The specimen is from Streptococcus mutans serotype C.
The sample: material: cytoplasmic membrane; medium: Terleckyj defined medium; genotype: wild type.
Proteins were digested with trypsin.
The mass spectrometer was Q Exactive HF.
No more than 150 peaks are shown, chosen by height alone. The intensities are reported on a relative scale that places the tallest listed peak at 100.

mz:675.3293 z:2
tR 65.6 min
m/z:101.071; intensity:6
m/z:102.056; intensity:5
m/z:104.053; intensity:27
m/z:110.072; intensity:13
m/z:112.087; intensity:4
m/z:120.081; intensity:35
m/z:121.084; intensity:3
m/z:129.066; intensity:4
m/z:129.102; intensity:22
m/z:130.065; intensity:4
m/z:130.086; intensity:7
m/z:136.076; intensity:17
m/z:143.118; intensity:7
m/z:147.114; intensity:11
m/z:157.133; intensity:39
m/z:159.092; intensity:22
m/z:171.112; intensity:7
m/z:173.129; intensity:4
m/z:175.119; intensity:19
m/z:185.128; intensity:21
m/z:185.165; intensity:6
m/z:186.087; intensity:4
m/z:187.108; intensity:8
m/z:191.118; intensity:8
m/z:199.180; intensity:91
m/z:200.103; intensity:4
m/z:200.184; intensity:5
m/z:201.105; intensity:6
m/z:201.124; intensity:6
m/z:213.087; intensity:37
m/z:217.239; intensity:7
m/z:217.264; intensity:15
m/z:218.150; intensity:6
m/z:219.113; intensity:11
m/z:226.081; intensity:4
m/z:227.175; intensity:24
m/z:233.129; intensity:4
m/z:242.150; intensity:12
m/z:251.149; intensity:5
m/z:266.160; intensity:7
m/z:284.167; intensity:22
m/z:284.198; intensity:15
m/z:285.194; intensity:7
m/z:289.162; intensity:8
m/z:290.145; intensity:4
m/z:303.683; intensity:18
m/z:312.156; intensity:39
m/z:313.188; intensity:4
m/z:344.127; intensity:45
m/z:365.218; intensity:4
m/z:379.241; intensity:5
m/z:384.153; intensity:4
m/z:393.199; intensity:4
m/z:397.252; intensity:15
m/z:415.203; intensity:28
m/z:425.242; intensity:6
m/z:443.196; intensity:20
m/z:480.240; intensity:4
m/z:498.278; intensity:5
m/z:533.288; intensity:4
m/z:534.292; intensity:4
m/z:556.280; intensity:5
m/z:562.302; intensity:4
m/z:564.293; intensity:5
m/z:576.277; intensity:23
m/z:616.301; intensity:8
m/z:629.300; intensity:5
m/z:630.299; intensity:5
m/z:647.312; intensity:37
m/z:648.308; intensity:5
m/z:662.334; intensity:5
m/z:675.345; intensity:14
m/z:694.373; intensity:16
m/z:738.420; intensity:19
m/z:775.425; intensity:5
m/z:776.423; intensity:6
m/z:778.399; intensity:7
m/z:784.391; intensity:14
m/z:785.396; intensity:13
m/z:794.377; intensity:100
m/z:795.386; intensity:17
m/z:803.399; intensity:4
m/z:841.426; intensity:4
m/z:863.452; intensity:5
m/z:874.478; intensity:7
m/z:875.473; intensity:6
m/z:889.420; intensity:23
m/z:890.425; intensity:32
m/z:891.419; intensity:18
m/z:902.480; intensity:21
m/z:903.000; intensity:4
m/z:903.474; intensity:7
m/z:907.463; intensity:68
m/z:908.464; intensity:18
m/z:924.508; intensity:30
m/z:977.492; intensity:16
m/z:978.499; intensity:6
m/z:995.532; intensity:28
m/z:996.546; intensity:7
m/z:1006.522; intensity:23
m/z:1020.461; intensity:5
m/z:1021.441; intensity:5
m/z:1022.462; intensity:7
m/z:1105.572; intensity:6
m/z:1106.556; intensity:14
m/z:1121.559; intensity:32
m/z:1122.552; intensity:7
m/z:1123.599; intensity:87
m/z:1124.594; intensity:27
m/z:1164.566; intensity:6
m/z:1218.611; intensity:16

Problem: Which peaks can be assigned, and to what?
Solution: y1 +R 175.12, y2 +N 289.16, y5 +GTE 576.28, y6 +A 647.31, y7 +F 794.38, y8 +I 907.46, y9 +V 1006.52, y10 +D 1121.56, y11 +P 1218.61, b3 +MPD 344.13, b4 +V 443.20, b5 +I 556.28, y6-H2O 629.30, a2 201.11, a4 415.20, internal PDV 312.16, internal PDVI 425.24, immonium E 102.06, immonium M 104.05, immonium R-NH3 112.09, immonium F 120.08, immonium F isotope 121.08, y7 isotope 795.39, y8 isotope 908.46, y10 isotope 1122.55

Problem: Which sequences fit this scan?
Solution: MPDVIFAGTENR
Certainty: 99%

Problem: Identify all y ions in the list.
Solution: y1, y2, y5, y6, y7, y8, y9, y10 and y11.

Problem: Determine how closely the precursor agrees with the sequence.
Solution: Theoretical m/z 675.3295; mass error -0.4 ppm.

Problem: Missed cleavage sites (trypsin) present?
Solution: There are none.